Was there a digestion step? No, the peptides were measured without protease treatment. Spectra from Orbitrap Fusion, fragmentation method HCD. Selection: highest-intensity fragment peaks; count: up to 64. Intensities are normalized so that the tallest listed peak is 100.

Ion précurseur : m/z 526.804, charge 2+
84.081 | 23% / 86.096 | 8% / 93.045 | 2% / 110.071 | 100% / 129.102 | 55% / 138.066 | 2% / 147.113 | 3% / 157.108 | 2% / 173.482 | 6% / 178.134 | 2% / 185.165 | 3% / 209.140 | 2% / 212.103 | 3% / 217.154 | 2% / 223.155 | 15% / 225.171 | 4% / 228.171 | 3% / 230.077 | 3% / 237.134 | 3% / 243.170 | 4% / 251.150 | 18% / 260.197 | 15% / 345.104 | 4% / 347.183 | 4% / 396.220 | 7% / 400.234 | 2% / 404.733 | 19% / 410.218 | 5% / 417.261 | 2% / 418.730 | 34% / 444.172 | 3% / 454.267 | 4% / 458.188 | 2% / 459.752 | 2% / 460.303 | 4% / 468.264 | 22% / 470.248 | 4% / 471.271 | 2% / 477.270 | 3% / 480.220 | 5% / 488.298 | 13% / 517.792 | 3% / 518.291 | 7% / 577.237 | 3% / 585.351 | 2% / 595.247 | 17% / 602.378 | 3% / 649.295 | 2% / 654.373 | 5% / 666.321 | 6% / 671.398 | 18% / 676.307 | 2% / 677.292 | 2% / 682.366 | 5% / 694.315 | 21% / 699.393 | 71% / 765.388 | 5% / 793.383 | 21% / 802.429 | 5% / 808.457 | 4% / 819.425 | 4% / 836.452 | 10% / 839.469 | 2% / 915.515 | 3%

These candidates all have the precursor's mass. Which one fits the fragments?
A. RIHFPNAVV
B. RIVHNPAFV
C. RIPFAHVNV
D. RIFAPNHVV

Select D (RIFAPNHVV).

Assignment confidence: very high
Peak assignments:
110.071 → Imm-H
699.393 → b6
418.730 → b7^2
671.398 → a6
488.298 → b4
836.452 → b7
86.096 → Imm-L/I
518.291 → precursor-NH3^2
682.366 → b6-NH3
410.218 → b7-NH3^2
819.425 → b7-NH3
460.303 → a4
808.457 → a7
237.134 → int(HV)
212.103 → int(PN)
471.271 → b4-NH3
459.752 → b8-NH3^2
417.261 → b3
585.351 → b5
217.154 → y2
209.140 → int(HV-CO)
400.234 → b3-NH3
Further peaks fit a co-eluting peptide: HLNDDVVKI (2+), giving b2 251.150, y2 260.197, b4 480.220, b5 595.247, b6 694.315, b7 793.383, y7 802.429, y8 915.515